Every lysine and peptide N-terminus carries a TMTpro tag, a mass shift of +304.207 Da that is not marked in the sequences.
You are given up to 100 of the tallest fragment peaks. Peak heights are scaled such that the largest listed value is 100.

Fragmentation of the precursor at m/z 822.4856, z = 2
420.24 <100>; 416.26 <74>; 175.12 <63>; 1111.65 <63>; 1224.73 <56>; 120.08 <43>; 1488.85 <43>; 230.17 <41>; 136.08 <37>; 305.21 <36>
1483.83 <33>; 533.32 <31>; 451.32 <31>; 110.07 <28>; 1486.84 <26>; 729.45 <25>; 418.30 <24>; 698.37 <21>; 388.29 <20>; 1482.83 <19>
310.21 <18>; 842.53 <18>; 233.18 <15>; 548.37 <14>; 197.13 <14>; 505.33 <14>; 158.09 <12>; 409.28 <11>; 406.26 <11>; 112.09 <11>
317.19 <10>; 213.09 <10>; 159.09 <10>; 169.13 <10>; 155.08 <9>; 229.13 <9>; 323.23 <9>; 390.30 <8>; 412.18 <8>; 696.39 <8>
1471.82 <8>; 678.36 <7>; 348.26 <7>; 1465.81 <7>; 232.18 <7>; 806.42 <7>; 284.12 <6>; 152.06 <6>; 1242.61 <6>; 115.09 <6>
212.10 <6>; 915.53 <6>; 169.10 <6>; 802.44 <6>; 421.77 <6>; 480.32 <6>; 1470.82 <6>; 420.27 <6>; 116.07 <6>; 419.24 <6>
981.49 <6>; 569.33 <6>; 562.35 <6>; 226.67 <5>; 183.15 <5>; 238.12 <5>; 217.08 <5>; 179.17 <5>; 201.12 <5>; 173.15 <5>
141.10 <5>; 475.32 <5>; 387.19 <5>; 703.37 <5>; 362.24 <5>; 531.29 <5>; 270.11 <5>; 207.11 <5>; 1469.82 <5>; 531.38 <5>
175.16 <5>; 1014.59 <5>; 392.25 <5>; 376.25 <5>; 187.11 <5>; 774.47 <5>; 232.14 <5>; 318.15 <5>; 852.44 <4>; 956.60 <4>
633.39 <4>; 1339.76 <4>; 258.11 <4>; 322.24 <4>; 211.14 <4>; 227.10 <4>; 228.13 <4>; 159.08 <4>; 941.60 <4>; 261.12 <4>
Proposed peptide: DIPVLVATDVAAR
ID confidence: very high, 99%
Alternative assignments: none found
Elemental formula: C67[13C]7H127N17[15N]2O22 | Precursor error: -0.7 ppm | Matched intensity: 44% | Backbone bonds with an ion: 10 of 12 | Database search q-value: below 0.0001 | Neutral mass: 1642.957 Da | Order not shown by the fragments: A7-T8
Fragment matches:
112.09: immonium R-NH3
158.09: y1-NH3
175.12: y1
229.13: y2-NH3
305.21: cleaved tag
310.21: internal IPV
317.19: y3
387.19: internal VATD
392.25: a1
409.28: internal PVLV
416.26: y4
420.24: b1
480.32: internal PVLVA
505.33: a2
531.29: y5
533.32: b2
703.37: y7
729.45: b4
802.44: y8
842.53: b5
915.53: y9
941.60: b6
1014.59: y10
1111.65: y11
1224.73: y12

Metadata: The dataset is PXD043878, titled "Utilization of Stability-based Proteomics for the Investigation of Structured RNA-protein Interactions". This one is from Homo sapiens. Sample conditions: strain: LNCaP; material: nuclear lysate. The proteins underwent trypsin digestion. Spectra were acquired by HCD fragmentation; the instrument was Orbitrap Exploris 480.